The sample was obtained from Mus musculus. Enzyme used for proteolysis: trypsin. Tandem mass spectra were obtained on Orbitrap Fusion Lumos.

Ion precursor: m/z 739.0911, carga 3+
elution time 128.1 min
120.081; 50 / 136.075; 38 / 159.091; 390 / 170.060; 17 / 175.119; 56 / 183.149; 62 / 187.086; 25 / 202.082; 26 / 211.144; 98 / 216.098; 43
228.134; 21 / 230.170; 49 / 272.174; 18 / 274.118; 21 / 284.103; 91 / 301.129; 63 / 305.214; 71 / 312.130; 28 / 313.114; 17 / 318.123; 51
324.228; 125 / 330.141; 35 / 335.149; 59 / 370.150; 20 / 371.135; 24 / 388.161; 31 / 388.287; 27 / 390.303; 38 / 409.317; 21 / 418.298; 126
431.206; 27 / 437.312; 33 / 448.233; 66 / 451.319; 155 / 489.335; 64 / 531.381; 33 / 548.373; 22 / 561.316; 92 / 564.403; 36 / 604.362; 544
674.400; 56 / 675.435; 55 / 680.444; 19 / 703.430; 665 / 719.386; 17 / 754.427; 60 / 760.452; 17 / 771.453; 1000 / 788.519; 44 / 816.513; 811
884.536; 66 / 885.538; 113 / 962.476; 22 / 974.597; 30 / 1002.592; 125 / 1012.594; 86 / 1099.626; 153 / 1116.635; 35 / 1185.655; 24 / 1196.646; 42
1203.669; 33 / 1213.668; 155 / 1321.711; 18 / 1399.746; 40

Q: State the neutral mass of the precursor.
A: Computed: 2214.251 Da. Method: (m/z − 1.00728) × 3.

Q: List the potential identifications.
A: [TMTpro]-LADVLWNSQIPLLIC[Carbamidomethyl]R - very high, 99%

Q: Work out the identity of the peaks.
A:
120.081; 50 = unknown / 136.075; 38 = unknown / 159.091; 390 = Imm-W / 170.060; 17 = unknown / 175.119; 56 = y1 / 183.149; 62 = int IP-CO / 187.086; 25 = unknown / 202.082; 26 = int NS / 211.144; 98 = int IP / 216.098; 43 = int SQ
228.134; 21 = unknown / 230.170; 49 = unknown / 272.174; 18 = unknown / 274.118; 21 = unknown / 284.103; 91 = unknown / 301.129; 63 = int WN / 305.214; 71 = cleaved tag / 312.130; 28 = int NSQ-H2O / 313.114; 17 = unknown / 318.123; 51 = y2-NH3
324.228; 125 = int IPL / 330.141; 35 = int NSQ / 335.149; 59 = y2 / 370.150; 20 = int WNS-H2O / 371.135; 24 = unknown / 388.161; 31 = int WNS / 388.287; 27 = unknown / 390.303; 38 = a1 / 409.317; 21 = unknown / 418.298; 126 = b1
431.206; 27 = y3-NH3 / 437.312; 33 = int IPLL / 448.233; 66 = y3 / 451.319; 155 = unknown / 489.335; 64 = b2 / 531.381; 33 = unknown / 548.373; 22 = unknown / 561.316; 92 = y4 / 564.403; 36 = unknown / 604.362; 544 = b3
674.400; 56 = y5 / 675.435; 55 = a4 / 680.444; 19 = unknown / 703.430; 665 = b4 / 719.386; 17 = unknown / 754.427; 60 = y6-NH3 / 760.452; 17 = unknown / 771.453; 1000 = y6 / 788.519; 44 = a5 / 816.513; 811 = b5
884.536; 66 = y7 / 885.538; 113 = unknown / 962.476; 22 = unknown / 974.597; 30 = a6 / 1002.592; 125 = b6 / 1012.594; 86 = y8 / 1099.626; 153 = y9 / 1116.635; 35 = b7 / 1185.655; 24 = b8-H2O / 1196.646; 42 = y10-NH3
1203.669; 33 = b8 / 1213.668; 155 = y10 / 1321.711; 18 = unknown / 1399.746; 40 = y11

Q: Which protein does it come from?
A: NEDD8-activating enzyme E1 regulatory subunit (Nae1, Q8VBW6), residues 139 to 154.

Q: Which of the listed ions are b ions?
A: b1, b2, b3, b4, b5, b6, b7 and b8.

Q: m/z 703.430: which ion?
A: The ion b4 accounts for m/z 703.430: the first 4 residues (LADV), charge 1+.

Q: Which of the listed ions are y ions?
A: y1, y2, y3, y4, y5, y6, y7, y8, y9, y10 and y11.